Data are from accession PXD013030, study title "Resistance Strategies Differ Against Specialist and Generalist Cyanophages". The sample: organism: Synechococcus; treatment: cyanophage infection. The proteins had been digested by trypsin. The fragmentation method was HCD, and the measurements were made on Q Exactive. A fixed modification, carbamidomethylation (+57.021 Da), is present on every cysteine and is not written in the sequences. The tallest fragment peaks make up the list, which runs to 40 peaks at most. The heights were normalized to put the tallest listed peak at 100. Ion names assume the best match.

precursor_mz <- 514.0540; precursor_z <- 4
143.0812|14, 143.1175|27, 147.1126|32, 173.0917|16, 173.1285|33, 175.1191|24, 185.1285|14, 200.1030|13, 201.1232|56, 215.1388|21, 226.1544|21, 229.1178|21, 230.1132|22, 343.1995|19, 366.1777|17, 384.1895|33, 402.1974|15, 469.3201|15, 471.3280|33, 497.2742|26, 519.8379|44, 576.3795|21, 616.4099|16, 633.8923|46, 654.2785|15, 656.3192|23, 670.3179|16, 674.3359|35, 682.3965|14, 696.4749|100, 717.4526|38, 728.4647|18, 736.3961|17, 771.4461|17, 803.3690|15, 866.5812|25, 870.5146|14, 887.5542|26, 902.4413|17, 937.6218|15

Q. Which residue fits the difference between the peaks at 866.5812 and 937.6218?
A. They sit 71.0406 apart, and that matches alanine (A) (residue mass 71.0371).

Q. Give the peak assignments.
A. y1 147.1126, TA internal 173.0917, a2 173.1285, b2 201.1232, LT internal 215.1388, PK internal 226.1544, ID internal 229.1178, TAG internal 230.1132, LTAG internal 343.1995, y4 471.3280, y10 2+ 519.8379, y11 2+ 576.3795, y12 2+ 633.8923, b6-H2O 656.3192, b6 674.3359, y6 696.4749, y8 866.5812, b8 902.4413, y9 937.6218

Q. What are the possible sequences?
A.
  VTKEESIDLTAGIPKPVKK 99%

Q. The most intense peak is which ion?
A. The peak at m/z 696.4749 is assigned to y6, which represents the last 6 residues (PKPVKK), charge 1+.

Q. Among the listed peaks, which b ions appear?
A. b2, b6 and b8.

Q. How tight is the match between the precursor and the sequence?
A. That is an error of +1.9 ppm, since the calculated m/z is 514.0530.

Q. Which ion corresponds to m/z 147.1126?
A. m/z 147.1126, ion y1, the last residue (K), charge 1+.